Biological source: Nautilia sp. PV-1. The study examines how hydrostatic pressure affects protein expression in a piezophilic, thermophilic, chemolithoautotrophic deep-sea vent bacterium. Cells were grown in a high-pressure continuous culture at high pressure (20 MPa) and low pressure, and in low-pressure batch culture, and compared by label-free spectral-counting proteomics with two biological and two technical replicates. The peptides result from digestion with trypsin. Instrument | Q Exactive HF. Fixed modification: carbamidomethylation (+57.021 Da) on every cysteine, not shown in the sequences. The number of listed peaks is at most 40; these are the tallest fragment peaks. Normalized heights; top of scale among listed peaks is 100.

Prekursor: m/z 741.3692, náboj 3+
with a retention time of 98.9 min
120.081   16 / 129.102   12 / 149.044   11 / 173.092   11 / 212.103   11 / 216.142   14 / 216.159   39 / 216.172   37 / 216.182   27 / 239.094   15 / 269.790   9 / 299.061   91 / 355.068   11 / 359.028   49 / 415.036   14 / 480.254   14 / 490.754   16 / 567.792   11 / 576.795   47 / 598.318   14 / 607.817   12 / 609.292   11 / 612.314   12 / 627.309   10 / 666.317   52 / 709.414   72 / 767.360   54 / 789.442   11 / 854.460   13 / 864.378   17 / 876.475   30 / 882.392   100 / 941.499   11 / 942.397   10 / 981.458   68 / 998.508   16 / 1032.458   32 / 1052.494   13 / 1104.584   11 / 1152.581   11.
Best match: not identified